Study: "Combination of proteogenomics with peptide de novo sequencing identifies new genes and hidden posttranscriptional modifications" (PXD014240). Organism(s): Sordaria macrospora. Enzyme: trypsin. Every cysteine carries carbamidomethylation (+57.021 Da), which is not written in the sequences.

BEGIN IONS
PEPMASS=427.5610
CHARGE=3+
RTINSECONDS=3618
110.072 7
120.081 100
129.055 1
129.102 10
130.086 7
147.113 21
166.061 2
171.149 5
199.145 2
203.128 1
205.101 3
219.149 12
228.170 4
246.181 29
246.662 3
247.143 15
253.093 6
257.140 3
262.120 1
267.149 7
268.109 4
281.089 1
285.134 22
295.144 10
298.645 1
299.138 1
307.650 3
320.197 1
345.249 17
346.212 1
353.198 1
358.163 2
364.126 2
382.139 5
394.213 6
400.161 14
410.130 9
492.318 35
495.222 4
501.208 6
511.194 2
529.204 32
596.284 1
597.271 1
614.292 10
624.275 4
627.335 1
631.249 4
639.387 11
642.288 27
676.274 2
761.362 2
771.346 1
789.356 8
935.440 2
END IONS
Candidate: FHDELFFVVK (almost certain, 99%)
Modifications: none; Chemical formula: C64H89N13O15; Precursor error: +0.8 ppm; Bond coverage: 8 of 9; From protein: Cupin type-2 domain-containing protein (SMACR_07932, A0A8S8ZHA2); Position in protein: 61-70; Organism: Sordaria macrospora; Observed mass: 1279.661 Da; Residues whose order the peaks leave open: F1-H2
Ions assigned:
  120.081 imm F
  492.318 y4
  529.204 b4
  246.181 y2
  642.288 b5
  285.134 b2
  147.113 y1
  345.249 y3
  247.143 int. FV
  400.161 b3
  219.149 int. FV-28
  639.387 y5
  129.102 y1-18
  614.292 a5
  295.144 int. FF
  789.356 b6
  130.086 y1-17
  110.072 imm H
  267.149 int. FF-28
  253.093 int. HD
  394.213 int. FFV
  501.208 a4
  171.149 int. VV-28
  228.170 y2-18
  624.275 b5-18
  495.222 int. HDEL
  246.662 y4(2+)
  257.140 a2
  199.145 int. VV
  761.362 a6
  511.194 b4-18
  358.163 int. DEL
  320.197 y5(2+)
  346.212 int. FVV
  771.346 b6-18